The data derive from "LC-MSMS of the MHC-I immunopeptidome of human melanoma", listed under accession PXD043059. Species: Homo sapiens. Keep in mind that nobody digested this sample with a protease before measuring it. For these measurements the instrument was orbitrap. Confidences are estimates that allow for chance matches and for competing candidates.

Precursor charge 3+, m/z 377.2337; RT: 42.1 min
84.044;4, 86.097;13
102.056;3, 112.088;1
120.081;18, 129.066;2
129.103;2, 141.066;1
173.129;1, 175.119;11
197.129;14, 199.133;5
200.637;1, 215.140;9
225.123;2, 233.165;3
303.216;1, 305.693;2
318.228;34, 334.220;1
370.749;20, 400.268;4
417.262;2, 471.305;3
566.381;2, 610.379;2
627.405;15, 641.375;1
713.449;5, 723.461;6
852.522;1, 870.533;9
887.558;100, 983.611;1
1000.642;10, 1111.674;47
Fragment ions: 175.119 y1+ +R | 303.216 y2+ +K | 400.268 y3+ +P | 200.637 y3++ | 471.305 y4+ +A | 627.405 y5+ +R | 370.749 y6++ +I | 887.558 y7+ +F | 1000.642 y8+ +L | 334.220 y8+++ | 610.379 y5-NH3+ | 305.693 y5-NH3++ | 723.461 y6-NH3+ | 870.533 y7-NH3+ | 983.611 y8-NH3+ | 225.123 b2-H2O+ | 641.375 b5-H2O+ | 102.056 a1+ | 215.140 a2+ | 417.262 FIR internal | 84.044 imm E-H2O | 86.097 imm L/I | 112.088 imm R-NH3 | 120.081 imm F
Match: ELFIRAPKR (0.99)
Molecular formula: C52H88N16O12
Error: +2.2 ppm
Matched intensity: 67%
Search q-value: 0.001
Species: Homo sapiens
Precursor neutral mass: 1128.679 Da
Residues the ladder does not order: none